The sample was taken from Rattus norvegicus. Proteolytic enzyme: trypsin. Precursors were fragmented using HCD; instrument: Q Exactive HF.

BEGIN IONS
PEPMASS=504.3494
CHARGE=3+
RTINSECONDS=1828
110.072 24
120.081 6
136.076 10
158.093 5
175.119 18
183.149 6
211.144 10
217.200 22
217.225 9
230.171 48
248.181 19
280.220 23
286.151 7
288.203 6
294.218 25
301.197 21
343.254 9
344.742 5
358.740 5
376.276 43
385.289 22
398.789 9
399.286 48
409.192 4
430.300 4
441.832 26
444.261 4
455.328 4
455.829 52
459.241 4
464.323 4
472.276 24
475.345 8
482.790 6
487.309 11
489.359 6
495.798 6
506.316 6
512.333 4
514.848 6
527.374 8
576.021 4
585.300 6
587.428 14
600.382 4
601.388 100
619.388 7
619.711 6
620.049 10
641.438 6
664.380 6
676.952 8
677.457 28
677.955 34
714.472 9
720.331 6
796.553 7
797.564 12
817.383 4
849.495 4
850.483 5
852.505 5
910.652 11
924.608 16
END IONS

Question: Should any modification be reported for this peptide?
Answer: Yes, it bears a TMT 6/10/11-plex tag on the N-terminus, a TMT 6/10/11-plex tag on K1 and a TMT 6/10/11-plex tag on K7.

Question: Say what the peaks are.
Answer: 376.28: y1 +K[+229.1629], 601.39: y3 +PQ, 301.20: y3 2+, 714.47: y4 +I, 924.61: y6 +PI, 587.43: b1 +[+229.1629]-K[+229.1629], 294.22: b1 2+, 797.56: b3 +PI, 399.29: b3 2+, 910.65: b4 +I, 455.83: b4 2+, 487.31: y2-NH3, 183.15: int PI-CO, 211.14: int PI, 230.17: tag ion

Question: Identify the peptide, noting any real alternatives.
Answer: [+229.1629]-K[+229.1629]PIIPQK[+229.1629] (high)

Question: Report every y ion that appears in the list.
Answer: y1, y3, y4 and y6.

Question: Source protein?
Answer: Protein polybromo-1 (rCG_42310, A6KG07), residues 1161 to 1167 (other genes whose proteins hold it: 1).

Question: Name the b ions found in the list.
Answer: b1, b3 and b4.